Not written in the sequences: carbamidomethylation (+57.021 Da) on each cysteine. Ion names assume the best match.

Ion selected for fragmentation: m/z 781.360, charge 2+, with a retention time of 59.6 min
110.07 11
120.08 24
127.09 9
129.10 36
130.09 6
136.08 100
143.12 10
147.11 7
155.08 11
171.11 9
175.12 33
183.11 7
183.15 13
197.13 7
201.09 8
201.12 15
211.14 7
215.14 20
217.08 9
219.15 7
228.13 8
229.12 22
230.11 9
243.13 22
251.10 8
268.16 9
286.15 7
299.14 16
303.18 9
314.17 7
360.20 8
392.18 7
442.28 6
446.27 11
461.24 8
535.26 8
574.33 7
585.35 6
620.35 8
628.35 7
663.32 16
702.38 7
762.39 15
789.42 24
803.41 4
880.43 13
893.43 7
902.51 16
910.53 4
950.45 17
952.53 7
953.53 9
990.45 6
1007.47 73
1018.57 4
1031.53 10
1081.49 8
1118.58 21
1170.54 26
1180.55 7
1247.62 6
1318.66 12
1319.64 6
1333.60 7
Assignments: 175.12 -> y1 +R, 303.18 -> y2 +Q, 535.26 -> y4 +TM, 663.32 -> y5 +Q, 762.39 -> y6 +V, 893.43 -> y7 +M, 950.45 -> y8 +G, 1007.47 -> y9 +G, 1170.54 -> y10 +Y, 1333.60 -> y11 +Y, 229.12 -> b2 +ID, 392.18 -> b3 +Y, 286.15 -> y2-NH3, 990.45 -> y9-NH3, 201.12 -> a2, 228.13 -> internal-VQ, 230.11 -> internal-QT, 136.08 -> immonium Y
Possible sequences:
- IDYYGGMVQTMQR (very strong, 99%)
Elemental formula: C67H104N18O21S2
Theoretical neutral mass: 1560.7065 Da
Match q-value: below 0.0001
Protein match: Counting factor associated protein D (DPMN_137614, A0A9D4JHU1)
Residues whose order the peaks leave open: I1-D2, T10-M11

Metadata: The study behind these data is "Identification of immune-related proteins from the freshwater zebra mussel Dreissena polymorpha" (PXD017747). Material from Dreissena polymorpha was analysed. Enzyme: trypsin. Note that the instrument was Q Exactive HF.